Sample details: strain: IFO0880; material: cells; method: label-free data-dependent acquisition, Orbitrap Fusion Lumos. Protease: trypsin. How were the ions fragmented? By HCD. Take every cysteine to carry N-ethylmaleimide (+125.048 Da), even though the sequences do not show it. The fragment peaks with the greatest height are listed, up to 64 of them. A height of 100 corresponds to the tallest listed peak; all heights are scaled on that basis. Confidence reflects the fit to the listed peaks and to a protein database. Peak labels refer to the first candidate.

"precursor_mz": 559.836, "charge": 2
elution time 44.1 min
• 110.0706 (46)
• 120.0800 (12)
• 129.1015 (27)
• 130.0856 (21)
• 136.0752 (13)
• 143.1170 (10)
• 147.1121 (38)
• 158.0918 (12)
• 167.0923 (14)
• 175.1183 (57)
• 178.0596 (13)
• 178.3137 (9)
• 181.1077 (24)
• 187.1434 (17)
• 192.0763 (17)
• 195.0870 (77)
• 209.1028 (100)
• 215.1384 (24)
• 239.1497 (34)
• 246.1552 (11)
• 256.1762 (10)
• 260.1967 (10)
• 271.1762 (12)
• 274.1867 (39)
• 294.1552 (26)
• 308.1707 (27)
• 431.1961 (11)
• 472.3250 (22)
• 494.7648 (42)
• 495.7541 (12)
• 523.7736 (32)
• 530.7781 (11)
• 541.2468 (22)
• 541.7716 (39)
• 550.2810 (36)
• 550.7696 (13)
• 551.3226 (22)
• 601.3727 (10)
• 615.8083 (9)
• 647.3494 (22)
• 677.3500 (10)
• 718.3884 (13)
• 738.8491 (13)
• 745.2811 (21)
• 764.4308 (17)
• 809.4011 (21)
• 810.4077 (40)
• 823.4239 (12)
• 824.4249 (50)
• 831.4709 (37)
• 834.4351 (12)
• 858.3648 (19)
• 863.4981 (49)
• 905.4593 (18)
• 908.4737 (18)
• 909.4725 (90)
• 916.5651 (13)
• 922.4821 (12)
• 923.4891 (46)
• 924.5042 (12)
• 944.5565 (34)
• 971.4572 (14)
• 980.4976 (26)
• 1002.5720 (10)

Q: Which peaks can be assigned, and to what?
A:
* 136.0752 = imm(Y)
* 158.0918 = y1-NH3
* 175.1183 = y1
* 239.1497 = b2-NH3
* 256.1762 = b2
* 271.1762 = y2-NH3
* 472.3250 = y4
* 551.3226 = prec-NH3²⁺
* 601.3727 = y5
* 647.3494 = b5
* 718.3884 = b6
* 764.4308 = y6
* 831.4709 = b7
* 863.4981 = y7
* 916.5651 = a8
* 944.5565 = b8
* 1002.5720 = y8-NH3

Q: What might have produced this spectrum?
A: VRVYEAIIR - confident, 99%

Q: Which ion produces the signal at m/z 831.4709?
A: For m/z 831.4709, the assignment is b7: the first 7 residues (VRVYEAI), charge 1+.